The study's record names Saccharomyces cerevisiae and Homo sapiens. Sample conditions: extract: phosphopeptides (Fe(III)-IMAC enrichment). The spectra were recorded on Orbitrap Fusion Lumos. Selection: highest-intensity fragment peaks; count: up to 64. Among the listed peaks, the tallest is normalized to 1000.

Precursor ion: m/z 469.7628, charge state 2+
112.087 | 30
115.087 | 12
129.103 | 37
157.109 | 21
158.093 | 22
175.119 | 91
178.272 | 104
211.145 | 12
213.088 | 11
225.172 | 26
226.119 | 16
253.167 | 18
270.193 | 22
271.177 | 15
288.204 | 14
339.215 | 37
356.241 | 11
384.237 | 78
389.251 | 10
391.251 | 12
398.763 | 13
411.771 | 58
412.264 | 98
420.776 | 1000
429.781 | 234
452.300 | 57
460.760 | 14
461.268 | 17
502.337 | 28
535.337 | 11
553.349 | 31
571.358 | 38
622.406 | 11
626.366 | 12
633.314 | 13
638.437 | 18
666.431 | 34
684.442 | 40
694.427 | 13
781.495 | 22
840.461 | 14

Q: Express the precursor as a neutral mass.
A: Neutral mass: 937.511 Da; formula: (m/z − 1.00728) × 2.

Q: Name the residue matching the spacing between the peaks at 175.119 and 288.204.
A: Between the peaks lies a gap of 113.085, matching leucine or isoleucine (L/I), for which the residue mass is 113.084.

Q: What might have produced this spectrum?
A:
  RLS(ph)LTLR: 0.99

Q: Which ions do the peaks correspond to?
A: y1+ (175.119) | y2+ (288.204) | y3+ (389.251) | y4+ (502.337) | b2+ (270.193) | y1-H2O+ (157.109) | y1-NH3+ (158.093) | y2-NH3+ (271.177) | y5-H3PO4+ (571.358) | y6-H3PO4+ (684.442) | b2-NH3+ (253.167) | b3-H3PO4+ (339.215) | b4-H3PO4+ (452.300) | b5-H3PO4+ (553.349) | b5-H2O+ (633.314) | b6-H3PO4+ (666.431) | p-H3PO4++ (420.776) | p-H2O++ (460.760) | imm. R-NH3 (112.087) | p-H2O++ iso1 (461.268)

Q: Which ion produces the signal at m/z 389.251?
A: The ion observed at m/z 389.251 is y3+. It represents the last 3 residues (TLR), charge 1+.

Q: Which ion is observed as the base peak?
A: It is p-H3PO4++ at m/z 420.776: the whole peptide after loss of phosphoric acid.

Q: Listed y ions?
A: y1, y2, y3 and y4.

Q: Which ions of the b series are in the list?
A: b2.